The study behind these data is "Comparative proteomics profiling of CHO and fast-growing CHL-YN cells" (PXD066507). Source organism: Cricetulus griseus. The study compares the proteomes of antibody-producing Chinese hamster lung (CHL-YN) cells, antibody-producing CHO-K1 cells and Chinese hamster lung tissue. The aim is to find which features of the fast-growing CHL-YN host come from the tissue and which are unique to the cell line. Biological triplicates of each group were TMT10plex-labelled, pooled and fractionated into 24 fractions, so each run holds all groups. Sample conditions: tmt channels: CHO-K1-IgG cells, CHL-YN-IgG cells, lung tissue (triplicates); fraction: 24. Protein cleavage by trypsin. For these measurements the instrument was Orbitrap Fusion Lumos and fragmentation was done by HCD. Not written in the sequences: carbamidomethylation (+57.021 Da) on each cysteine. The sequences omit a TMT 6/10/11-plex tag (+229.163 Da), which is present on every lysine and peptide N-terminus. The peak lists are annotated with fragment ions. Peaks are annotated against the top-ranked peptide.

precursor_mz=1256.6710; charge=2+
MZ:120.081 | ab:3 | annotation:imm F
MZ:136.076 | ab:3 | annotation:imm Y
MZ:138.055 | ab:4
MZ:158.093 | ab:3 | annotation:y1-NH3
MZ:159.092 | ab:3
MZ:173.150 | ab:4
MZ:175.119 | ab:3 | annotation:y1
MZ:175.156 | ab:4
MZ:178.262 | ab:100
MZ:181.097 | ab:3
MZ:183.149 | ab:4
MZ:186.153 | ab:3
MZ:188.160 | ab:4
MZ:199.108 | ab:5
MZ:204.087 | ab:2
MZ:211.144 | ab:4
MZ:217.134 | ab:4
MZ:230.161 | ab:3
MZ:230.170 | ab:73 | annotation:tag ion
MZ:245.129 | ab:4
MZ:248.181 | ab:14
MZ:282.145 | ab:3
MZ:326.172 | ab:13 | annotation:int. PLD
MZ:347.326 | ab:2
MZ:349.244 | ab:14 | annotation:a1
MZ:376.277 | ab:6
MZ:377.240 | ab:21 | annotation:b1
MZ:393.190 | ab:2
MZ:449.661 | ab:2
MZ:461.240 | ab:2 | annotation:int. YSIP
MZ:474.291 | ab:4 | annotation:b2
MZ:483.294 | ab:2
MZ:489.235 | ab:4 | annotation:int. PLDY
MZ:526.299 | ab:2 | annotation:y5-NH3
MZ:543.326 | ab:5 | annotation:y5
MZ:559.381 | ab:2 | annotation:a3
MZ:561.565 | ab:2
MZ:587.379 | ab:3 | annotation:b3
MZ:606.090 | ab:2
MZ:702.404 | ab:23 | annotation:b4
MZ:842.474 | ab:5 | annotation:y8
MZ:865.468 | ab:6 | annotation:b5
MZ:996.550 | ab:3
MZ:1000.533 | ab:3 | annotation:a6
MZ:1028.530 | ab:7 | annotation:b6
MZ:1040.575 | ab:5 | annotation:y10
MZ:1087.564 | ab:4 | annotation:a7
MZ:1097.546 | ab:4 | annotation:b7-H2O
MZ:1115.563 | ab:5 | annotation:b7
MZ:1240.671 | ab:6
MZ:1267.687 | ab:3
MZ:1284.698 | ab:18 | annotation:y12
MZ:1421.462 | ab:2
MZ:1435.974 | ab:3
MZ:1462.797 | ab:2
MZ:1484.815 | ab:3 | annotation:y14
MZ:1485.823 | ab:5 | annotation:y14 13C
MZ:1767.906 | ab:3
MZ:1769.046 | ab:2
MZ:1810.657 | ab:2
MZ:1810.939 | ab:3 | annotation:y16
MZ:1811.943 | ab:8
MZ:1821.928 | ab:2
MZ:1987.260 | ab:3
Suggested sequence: FPLDYYSIPFPTPTTPLTGR (prob. 99%)
Molecular formula: C118[13C]4H179N24[15N]O32 | Monoisotopic mass: 2511.3253 Da | Explained intensity: 52% | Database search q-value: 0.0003 | Species: Cricetulus griseus | Measured neutral mass: 2511.327 Da | Residues the ladder does not order: P9-F10, P11-T12, P13-T15, P16-G19